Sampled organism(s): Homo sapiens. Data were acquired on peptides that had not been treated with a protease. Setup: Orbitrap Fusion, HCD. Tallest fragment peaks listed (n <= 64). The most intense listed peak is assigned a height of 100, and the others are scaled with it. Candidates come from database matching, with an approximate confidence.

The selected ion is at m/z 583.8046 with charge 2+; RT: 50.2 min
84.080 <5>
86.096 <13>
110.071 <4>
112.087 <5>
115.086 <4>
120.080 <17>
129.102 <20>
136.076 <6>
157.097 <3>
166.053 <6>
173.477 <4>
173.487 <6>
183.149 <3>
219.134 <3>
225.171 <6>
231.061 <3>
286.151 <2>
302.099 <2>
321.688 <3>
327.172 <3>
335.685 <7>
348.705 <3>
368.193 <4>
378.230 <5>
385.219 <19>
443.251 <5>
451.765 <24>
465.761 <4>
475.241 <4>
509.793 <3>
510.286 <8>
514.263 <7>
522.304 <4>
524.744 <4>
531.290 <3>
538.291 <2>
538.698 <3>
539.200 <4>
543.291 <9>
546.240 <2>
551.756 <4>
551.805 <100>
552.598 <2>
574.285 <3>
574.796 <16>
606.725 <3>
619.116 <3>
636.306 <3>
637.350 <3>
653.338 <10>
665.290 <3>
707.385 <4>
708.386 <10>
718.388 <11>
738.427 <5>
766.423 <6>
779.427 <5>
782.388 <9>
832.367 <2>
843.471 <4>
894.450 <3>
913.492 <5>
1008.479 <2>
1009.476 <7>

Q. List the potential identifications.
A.
#1 RLDERIFAM[Oxidation] | firm, 99%

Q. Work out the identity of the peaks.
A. 166.053 y1; 653.338 y5; 327.172 y5++; 782.388 y6; 385.219 b3; 514.263 b4; 335.685 b5++; 465.761 b7++; 718.388 y6-CH4SO; 368.193 b3-NH3; 766.423 b6-NH3; 913.492 b7-NH3; 551.805 prec-CH4SO++; 574.796 prec-H2O++; 86.096 L/I immonium; 112.087 R-NH3 immonium; 120.080 F immonium

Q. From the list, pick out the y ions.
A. y1, y5 and y6.

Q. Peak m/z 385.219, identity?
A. m/z 385.219, ion b3, the first 3 residues (RLD), charge 1+.

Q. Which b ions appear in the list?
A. b3, b4, b5 and b7.

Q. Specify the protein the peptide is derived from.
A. Protein transport protein Sec24A (SEC24A, O95486), residues 919 to 927.